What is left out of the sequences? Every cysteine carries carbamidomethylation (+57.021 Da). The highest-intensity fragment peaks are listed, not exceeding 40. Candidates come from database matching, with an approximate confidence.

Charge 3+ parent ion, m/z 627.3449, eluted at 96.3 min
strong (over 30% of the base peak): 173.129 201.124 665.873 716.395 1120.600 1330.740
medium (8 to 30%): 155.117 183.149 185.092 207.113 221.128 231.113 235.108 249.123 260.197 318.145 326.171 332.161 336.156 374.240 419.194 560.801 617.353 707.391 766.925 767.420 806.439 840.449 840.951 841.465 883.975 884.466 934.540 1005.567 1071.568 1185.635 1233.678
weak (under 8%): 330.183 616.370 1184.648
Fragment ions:
173.13 a2
201.12 b2
207.11 int. SF-CO
221.13 int. FT-CO
231.11 int. FT-H2O
235.11 int. SF
249.12 int. FT
260.20 y2
318.15 int. SFT-H2O
326.17 int. PID
330.18 b3-H2O
336.16 int. SFT
374.24 y3
560.80 y9++
616.37 y5
617.35 y10++
665.87 y11++
707.39 y12-H2O++
716.40 y12++
766.93 y13++
767.42 y13++ isotope
806.44 y6
840.45 y14++
840.95 y14++ isotope
883.98 y15++
934.54 y7
1005.57 y8
1120.60 y9
1233.68 y10
1330.74 y11
Match: LSFTTPIDAKW(kyn)ELNIK [highly likely]
Modifications: oxidation to kynurenine on W11 | Calculated monoisotopic mass: 1879.0091 Da | Bond coverage: 13 of 15 | Protein match: Vitellogenin (RvY_01073-1, A0A1D1UL42) | Protein positions: 1043-1058 | Organism: Ramazzottius varieornatus | Residues whose order the peaks leave open: E12-L13, I15-K16

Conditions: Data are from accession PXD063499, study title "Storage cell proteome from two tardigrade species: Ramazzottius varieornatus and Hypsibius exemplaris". Species listed for the study: Ramazzottius varieornatus and Hypsibius exemplaris. The sample: material: storage cells; treatment: starved 48 h. Peptides were generated by digestion with trypsin. Fragmentation: HCD; instrument: Orbitrap Exploris 480.